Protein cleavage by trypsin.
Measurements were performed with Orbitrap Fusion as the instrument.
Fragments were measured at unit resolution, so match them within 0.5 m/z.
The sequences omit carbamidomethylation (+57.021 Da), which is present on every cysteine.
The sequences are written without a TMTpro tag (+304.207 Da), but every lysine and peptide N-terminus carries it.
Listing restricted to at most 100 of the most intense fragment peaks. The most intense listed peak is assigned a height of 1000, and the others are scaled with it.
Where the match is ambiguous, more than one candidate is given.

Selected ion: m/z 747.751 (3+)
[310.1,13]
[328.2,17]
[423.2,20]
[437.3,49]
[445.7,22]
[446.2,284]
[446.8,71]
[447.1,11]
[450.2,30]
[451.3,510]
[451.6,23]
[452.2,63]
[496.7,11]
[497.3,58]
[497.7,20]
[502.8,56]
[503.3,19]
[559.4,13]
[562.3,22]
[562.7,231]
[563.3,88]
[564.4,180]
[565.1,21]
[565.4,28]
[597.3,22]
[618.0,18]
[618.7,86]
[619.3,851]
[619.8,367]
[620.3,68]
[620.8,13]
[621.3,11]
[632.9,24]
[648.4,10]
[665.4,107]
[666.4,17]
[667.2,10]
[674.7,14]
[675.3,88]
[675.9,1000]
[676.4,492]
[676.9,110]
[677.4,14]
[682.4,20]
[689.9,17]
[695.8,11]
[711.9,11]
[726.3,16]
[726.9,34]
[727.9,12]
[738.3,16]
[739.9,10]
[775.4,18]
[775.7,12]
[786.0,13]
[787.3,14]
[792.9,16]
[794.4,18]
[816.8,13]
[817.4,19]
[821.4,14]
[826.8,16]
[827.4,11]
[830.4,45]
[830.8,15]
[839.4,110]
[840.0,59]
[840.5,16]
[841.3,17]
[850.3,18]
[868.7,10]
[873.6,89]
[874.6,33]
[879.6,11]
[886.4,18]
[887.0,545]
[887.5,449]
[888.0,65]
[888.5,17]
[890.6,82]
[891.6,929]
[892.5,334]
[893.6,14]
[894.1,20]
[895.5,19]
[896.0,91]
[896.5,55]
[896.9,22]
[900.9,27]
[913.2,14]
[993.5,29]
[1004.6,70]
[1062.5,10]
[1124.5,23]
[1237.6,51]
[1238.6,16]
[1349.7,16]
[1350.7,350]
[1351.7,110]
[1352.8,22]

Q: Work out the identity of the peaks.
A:
451.3 y1
564.4 y2
665.4 y3
891.6 y5
446.2 y5(2+)
1004.6 y6
502.8 y6(2+)
993.5 b6
1124.5 b7
562.7 b7(2+)
1237.6 b8
619.3 b8(2+)
1350.7 b9
675.9 b9(2+)
896.0 b13(2+)
873.6 y5-H2O
887.0 b13-H2O(2+)
839.4 b12(2+) or y12(2+)
666.4 y3 M+1
892.5 y5 M+1
1238.6 b8 M+1
1351.7 b9 M+1

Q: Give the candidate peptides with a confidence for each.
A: MEEVEAMLLPETLK
Estimated confidence: confident